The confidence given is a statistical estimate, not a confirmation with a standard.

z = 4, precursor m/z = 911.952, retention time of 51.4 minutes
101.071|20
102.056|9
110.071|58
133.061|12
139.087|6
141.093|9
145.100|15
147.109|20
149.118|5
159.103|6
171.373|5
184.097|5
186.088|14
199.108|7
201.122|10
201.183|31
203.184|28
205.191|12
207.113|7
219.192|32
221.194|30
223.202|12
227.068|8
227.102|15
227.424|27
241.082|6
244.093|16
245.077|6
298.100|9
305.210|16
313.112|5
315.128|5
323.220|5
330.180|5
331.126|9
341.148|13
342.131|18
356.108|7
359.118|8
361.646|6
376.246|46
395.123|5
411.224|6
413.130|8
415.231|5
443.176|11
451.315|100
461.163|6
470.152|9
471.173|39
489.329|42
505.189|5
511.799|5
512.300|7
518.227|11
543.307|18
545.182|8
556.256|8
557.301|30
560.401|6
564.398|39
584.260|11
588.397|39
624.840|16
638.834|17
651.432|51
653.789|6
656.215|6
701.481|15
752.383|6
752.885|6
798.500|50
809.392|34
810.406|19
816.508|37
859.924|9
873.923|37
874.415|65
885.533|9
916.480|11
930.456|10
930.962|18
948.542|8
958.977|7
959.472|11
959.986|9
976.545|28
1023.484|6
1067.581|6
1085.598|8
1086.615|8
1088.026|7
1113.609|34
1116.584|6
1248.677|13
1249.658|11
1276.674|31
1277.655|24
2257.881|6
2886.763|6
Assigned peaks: 101.071 is immonium Q; 102.056 is immonium E; 110.071 is immonium H; 186.088 is int GQ; 199.108 is int PE-CO; 201.122 is int SI; 227.102 is int PE; 244.093 is int DQ; 245.077 is int ED; 305.210 is whole tag; 315.128 is int GQE; 359.118 is int DDQ; 376.246 is b1; 451.315 is y1; 471.173 is int PEDE; 489.329 is b2; 505.189 is int YPED; 557.301 is b7++; 560.401 is a3; 564.398 is y2; 588.397 is b3; 638.834 is b8++; 651.432 is y3; 701.481 is b4; 798.500 is y4; 809.392 is b11++; 816.508 is b5; 873.923 is b12++; 930.456 is b13++; 930.962 is b13++ isotope; 948.542 is a6; 958.977 is b14++; 959.472 is b14++ isotope; 976.545 is b6; 1085.598 is a7; 1113.609 is b7; 1276.674 is b8
Peptide call: [+304.2054]-ALVLDC[+57.0215]HYPEDEIGQEDDQSDIFSIK[+304.2054], 0.99
Mods: an iTRAQ 8-plex tag on the N-terminus, carbamidomethylation on C6 and an iTRAQ 8-plex tag on K26
Molecular formula: C145[13C]14H246N38[15N]2O55S
Calculated monoisotopic mass: 3643.7813 Da
Bonds covered: 16 of 25
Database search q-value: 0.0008
Residues the ladder does not order: P9-D11, Q15-I22

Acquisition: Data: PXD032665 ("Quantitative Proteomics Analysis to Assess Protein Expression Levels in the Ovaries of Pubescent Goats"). Organism of origin: Capra hircus. Experimental condition: strain: Anhui white goat; material: ovary; itraq mix: prepubertal and pubertal ovaries. Proteins were subjected to digestion with trypsin. Instrument = Q Exactive HF.